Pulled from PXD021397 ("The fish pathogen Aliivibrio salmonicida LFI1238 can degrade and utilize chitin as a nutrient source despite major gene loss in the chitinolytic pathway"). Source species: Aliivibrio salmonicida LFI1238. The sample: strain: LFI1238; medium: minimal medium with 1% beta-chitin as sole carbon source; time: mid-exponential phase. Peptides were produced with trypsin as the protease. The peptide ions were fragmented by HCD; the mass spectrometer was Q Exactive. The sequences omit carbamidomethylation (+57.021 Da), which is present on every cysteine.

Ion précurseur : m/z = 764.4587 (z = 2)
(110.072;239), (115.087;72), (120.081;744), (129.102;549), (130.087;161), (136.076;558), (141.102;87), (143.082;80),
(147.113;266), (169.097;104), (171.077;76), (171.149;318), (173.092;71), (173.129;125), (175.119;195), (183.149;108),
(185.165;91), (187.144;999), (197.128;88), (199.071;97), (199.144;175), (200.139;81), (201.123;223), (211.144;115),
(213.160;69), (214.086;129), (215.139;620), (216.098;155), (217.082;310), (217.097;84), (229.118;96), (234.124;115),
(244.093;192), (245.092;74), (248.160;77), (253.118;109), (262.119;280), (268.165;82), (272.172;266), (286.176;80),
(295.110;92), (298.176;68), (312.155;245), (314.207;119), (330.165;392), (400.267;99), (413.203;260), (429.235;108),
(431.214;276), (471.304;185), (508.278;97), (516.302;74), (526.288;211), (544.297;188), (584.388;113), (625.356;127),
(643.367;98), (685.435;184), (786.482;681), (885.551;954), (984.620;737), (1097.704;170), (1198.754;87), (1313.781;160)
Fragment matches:
| m/z | ion |
|---|---|
| 171.149 | int. VV-CO |
| 173.129 | int. VT-CO |
| 175.119 | y1 |
| 185.165 | int. LV-CO |
| 187.144 | a2 |
| 197.128 | b2-H2O |
| 199.071 | int. DT-H2O |
| 199.144 | int. VV |
| 200.139 | int. AK |
| 201.123 | int. VT |
| 213.160 | int. LV |
| 215.139 | b2 |
| 217.082 | int. DT |
| 229.118 | int. LD |
| 268.165 | int. TLA-H2O |
| 272.172 | y2 |
| 286.176 | int. TLA |
| 312.155 | b3-H2O |
| 314.207 | int. TLV |
| 330.165 | b3 |
| 400.267 | y3 |
| 413.203 | b4-H2O |
| 429.235 | int. DTLV |
| 431.214 | b4 |
| 471.304 | y4 |
| 516.302 | a5 |
| 526.288 | b5-H2O |
| 544.297 | b5 |
| 584.388 | y5 |
| 625.356 | b6-H2O |
| 643.367 | b6 |
| 685.435 | y6 |
| 786.482 | y7 |
| 885.551 | y8 |
| 984.620 | y9 |
| 1097.704 | y10 |
| 1198.754 | y11 |
| 1313.781 | y12 |
Candidate peptides: {"TLDTLVVTTLAKPR": "99%"}
Elemental formula: C68H122N18O21
Monoisotopic mass: 1526.9032 Da
Matched intensity: 67%
Bond coverage: 12 of 13
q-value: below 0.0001
Source protein: Fructose-1,6-bisphosphatase (glpX, B6EPL8)
Protein positions: 152-165
Protein's organism: Aliivibrio salmonicida
Neutral mass: 1526.903 Da
Residues the ladder does not order: T1-L2